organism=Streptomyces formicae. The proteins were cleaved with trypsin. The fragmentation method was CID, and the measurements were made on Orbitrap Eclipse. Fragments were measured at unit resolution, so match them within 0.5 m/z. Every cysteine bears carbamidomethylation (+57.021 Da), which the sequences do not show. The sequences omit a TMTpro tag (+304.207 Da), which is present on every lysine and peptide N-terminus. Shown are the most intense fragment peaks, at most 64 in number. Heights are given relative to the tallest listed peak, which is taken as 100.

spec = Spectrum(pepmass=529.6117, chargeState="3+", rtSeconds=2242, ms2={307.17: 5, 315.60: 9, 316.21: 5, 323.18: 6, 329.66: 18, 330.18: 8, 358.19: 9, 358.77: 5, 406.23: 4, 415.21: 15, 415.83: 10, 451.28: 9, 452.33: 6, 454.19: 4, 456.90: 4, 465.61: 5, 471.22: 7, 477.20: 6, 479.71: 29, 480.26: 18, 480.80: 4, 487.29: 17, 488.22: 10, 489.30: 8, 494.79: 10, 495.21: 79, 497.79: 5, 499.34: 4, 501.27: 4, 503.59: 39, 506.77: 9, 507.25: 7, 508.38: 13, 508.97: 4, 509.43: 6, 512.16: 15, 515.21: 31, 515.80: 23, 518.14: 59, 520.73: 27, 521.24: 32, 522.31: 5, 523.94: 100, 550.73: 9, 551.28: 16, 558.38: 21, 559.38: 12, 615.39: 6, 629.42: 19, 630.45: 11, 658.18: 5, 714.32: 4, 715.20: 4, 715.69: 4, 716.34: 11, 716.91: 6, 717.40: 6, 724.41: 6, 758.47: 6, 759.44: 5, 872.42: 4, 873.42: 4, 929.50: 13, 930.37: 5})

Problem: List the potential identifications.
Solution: {"TDHGNEAAGALAR": "99%"}

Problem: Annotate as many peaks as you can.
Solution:
315.60	y7^2
329.66	b3^2
358.19	b4^2
406.23	b1
415.21	b5^2
479.71	b6^2
487.29	y5
515.21	b7^2
521.24	b2
522.31	b2+i
523.94	prec-H2O^3
550.73	b8^2
558.38	y6
629.42	y7
758.47	y8
872.42	y9
929.50	y10
930.37	y10+i

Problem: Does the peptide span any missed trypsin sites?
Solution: It has none.